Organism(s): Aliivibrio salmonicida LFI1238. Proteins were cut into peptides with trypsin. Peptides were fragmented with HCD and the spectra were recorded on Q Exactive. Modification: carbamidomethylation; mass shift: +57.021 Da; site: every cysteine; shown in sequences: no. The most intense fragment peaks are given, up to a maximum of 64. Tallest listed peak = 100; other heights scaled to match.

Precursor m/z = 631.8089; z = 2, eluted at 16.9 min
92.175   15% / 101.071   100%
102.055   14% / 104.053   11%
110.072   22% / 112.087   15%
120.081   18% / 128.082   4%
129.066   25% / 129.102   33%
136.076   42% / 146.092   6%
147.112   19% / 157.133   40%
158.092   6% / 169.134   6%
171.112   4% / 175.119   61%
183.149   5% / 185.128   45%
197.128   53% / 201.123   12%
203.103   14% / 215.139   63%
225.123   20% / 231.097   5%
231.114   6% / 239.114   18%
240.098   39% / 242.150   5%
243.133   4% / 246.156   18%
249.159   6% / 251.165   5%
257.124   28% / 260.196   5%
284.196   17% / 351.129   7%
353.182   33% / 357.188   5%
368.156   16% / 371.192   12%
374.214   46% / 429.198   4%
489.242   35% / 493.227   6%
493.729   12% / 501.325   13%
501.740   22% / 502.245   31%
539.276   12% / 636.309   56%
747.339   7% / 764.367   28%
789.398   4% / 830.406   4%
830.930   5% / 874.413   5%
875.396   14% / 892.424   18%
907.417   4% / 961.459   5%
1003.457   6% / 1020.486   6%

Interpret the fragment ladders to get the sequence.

The precursor at m/z 631.8089 with charge 2+ has a neutral mass of 1261.603 Da.

Here is the y series, read from the C-terminus and starting from water plus a proton (19.018):
y1 175.119: +156.101 = R
y2 246.156: +71.037 = A
y3 374.214: +128.058 = Q
y4 489.242: +115.028 = D
y5 636.309: +147.067 = F
y6 764.367: +128.058 = Q
y7 892.424: +128.057 = Q
y8 1020.486: +128.062 = Q
Difference between MH+ and the last y ion: 242.12 = tentatively E + L/I, or K + N, order unknown

b series from the N-terminal end, starting value H+ (1.007):
b2 243.133: +242.126 = tentatively E + L/I, or K + N, order unknown
b3 371.192: +128.059 = Q

The steps fix {242.126}QQQFDQAR, where a mass stands for residues that they leave open.

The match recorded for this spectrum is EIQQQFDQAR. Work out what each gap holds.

EI accounts for the 242.126 gap (calc. 242.127).
Total: 1261.605 Da calculated, 1261.603 Da from the precursor.

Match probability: 99%
Fragment matches:
175.119: y1 +R
246.156: y2 +A
374.214: y3 +Q
489.242: y4 +D
636.309: y5 +F
764.367: y6 +Q
892.424: y7 +Q
1020.486: y8 +Q
243.133: b2 +EI
371.192: b3 +Q
158.092: y1-NH3
357.188: y3-NH3
747.339: y6-NH3
874.413: y7-H2O
875.396: y7-NH3
1003.457: y8-NH3
501.740: y8-H2O(2+)
225.123: b2-H2O
353.182: b3-H2O
102.055: a1
215.139: a2
242.150: int. IQ
257.124: int. QQ
101.071: Q immonium
112.087: R-NH3 immonium
120.081: F immonium